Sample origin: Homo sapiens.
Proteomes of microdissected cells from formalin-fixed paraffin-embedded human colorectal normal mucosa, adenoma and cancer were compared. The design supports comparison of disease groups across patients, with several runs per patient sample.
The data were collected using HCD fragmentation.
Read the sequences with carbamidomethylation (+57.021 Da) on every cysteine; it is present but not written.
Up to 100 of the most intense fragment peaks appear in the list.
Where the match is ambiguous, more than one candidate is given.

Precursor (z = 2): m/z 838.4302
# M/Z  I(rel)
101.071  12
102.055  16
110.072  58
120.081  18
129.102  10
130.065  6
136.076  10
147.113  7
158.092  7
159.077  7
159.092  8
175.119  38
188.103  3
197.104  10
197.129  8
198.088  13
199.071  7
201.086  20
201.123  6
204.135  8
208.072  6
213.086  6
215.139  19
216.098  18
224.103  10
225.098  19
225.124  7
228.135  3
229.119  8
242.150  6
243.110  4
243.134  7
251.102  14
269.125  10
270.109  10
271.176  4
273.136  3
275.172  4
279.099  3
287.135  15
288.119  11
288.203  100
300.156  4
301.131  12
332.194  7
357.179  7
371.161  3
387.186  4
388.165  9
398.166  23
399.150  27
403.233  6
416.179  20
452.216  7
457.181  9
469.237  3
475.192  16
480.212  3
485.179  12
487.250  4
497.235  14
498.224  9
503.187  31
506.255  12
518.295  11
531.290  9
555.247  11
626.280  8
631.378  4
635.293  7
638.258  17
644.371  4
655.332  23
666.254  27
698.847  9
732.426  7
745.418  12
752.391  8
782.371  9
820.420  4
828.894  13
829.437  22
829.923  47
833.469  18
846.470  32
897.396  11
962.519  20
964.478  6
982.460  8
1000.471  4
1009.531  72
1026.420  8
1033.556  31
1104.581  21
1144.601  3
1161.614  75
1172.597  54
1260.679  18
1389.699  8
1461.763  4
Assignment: QSAEVGAAETTLTELR 99%
Modified residues: none
Calculated monoisotopic mass: 1674.8424 Da
Mass error: +2.0 ppm
Explained intensity: 51%
Backbone bonds with an ion: 13 of 15
Source protein: Keratin, type I cytoskeletal 18 (KRT18, P05783)
Position in protein: 285-300
Matched peaks: 175.12 (y_1 +R), 288.20 (y_2 +L), 518.30 (y_4 +TE), 631.38 (y_5 +L), 732.43 (y_6 +T), 833.47 (y_7 +T), 962.52 (y_8 +E), 1033.56 (y_9 +A), 1104.58 (y_10 +A), 1161.61 (y_11 +G), 1260.68 (y_12 +V), 216.10 (b_2 +QS), 287.14 (b_3 +A), 416.18 (b_4 +E), 158.09 (y_1-NH3), 271.18 (y_2-NH3), 1144.60 (y_11-NH3), 198.09 (b_2-H2O), 199.07 (b_2-NH3), 269.13 (b_3-H2O), 270.11 (b_3-NH3), 398.17 (b_4-H2O), 399.15 (b_4-NH3), 497.24 (b_5-H2O), 498.22 (b_5-NH3), 555.25 (b_6-NH3), 626.28 (b_7-NH3), 101.07 (a_1), 188.10 (a_2), 829.92 (precursor-NH3++), 159.08 (internal SA), 197.13 (internal TL-H2O), 201.09 (internal AE), 201.12 (internal EV-CO), 215.14 (internal TL), 225.12 (internal EL-H2O), 228.14 (internal VGA), 229.12 (internal EV), 243.13 (internal EL), 288.12 (internal SAE), 300.16 (internal AEV), 357.18 (internal AEVG), 387.19 (internal SAEV), 102.06 (imm. E)